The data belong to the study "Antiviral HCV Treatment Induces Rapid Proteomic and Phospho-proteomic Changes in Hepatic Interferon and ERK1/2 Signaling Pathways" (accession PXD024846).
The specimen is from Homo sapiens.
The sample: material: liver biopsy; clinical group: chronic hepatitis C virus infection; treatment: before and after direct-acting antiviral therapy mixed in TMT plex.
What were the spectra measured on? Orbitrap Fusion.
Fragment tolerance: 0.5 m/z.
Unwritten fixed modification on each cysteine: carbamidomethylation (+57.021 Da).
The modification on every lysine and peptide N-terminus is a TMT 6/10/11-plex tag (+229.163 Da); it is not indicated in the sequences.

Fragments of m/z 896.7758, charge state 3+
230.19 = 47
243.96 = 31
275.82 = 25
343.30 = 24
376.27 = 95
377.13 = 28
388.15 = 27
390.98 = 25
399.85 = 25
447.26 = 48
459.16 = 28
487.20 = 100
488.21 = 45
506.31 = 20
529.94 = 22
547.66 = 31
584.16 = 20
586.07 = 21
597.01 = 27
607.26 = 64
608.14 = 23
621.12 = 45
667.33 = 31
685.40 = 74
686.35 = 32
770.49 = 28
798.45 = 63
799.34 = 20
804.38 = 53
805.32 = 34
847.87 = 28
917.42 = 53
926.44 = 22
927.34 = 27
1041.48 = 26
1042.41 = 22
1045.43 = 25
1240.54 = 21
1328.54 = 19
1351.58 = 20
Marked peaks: 376.27 y1 +K; 447.26 y2 +A; 607.26 y3 +C; 388.15 b2 +AS; 487.20 b3 +V; 584.16 b4 +P; 685.40 b5 +T; 343.30 b5++; 798.45 b6 +I; 399.85 b6++; 926.44 b7 +Q; 1240.54 b10 +DQA; 621.12 b10++; 804.38 y5-H3PO4; 917.42 y6-H3PO4; 1045.43 y7-H3PO4; 597.01 y8-H3PO4++; 667.33 b5-H2O; 770.49 a6; 459.16 a3 or y6-H3PO4++; 1041.48 b8 or b17++; 377.13 y1 M+1; 608.14 y3 M+1; 686.35 b5 M+1; 799.34 b6 M+1; 805.32 y5-H3PO4 M+1
Interpretation: ASVPTIQDQASAM[Oxidation]QLS[Phospho]QCAK
Confidence: 98%
Theoretical neutral mass: 2687.3065 Da; Precursor error: -0.4 ppm; Intensity explained: 73%; Backbone bonds with an ion: 10 of 19; Protein match: Talin-1 (TLN1, Q9Y490); Location: 1006-1025; Neutral mass: 2687.306 Da